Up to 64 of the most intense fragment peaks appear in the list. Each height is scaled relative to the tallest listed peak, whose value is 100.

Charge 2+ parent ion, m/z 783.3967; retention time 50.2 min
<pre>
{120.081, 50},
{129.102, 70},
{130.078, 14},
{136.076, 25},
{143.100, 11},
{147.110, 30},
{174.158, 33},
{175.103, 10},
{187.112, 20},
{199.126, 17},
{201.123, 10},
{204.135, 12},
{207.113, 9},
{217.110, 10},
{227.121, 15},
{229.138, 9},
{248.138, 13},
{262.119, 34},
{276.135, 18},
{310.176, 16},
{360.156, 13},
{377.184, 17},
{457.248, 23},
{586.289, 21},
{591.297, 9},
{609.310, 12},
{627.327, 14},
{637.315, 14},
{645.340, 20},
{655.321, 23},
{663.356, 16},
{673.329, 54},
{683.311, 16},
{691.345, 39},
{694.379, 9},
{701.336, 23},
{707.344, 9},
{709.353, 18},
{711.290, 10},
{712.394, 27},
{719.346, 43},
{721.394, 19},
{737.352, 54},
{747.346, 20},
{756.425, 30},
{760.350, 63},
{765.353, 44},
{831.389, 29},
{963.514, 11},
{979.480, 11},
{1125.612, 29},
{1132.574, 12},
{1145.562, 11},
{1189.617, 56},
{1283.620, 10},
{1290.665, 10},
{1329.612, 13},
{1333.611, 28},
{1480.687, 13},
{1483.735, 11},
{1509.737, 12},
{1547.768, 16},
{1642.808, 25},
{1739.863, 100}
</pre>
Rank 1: QFTPEEISGM[+15.9949]ILGK
Estimated confidence: probable
PTMs: oxidation on M10
Calculated mass: 1564.7807 Da
Share of listed intensity explained: 24%
Stretches of unproven order: Q1-F2, P4-E5, E6-I7, S8-L12
Annotated peaks: 129.102 [y1-H2O], 1189.617 [y11], 120.081 [immonium F], 147.110 [y1], 1125.612 [y11-CH4SO], 721.394 [y7], 276.135 [b2], 377.184 [b3], 637.315 [y12-NH3²⁺], 248.138 [a2], 360.156 [b3-NH3], 204.135 [y2], 963.514 [y9], 1290.665 [y12]

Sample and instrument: The proteins were cleaved with trypsin.